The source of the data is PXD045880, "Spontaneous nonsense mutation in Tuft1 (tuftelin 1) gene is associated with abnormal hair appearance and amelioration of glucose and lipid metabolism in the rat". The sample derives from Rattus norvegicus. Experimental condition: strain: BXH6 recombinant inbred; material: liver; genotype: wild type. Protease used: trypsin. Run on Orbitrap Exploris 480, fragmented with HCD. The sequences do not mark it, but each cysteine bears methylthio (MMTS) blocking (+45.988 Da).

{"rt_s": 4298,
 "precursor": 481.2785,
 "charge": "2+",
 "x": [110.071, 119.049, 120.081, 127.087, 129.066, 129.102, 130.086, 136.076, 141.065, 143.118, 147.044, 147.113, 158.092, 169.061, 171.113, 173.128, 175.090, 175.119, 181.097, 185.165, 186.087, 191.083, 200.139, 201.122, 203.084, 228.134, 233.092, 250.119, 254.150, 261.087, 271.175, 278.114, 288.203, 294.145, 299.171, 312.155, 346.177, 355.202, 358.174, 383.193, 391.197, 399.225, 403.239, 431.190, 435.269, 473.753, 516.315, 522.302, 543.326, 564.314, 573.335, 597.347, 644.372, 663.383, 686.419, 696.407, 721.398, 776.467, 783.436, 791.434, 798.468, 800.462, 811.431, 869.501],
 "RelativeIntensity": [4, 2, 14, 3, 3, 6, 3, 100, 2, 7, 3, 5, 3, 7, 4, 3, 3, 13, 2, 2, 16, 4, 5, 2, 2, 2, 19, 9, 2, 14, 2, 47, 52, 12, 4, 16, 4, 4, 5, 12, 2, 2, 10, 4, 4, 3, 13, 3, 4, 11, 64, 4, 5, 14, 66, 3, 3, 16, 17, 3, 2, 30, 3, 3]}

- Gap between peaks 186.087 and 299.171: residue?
  Spacing 113.084 -> leucine or isoleucine (L/I), residue mass 113.084.

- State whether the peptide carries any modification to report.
  No, nothing to report.

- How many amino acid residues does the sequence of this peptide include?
  Its length is 8 residues.

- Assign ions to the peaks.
  288.203: y2, 186.087: b2, 776.467: y6, 663.383: y5, 120.081: imm F, 175.119: y1, 564.314: y4, 169.061: b2-NH3, 435.269: y3, 299.171: b3, 158.092: a2, 271.175: a3

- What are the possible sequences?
  GQLVEFLR
P(correct): 0.99
Probably mixed in: YNLGLDLR, charge 2, m/z 482.27; its peaks: 278.114: b2, 391.197: b3, 516.315: y4, 573.335: y5, 686.419: y6, 800.462: y7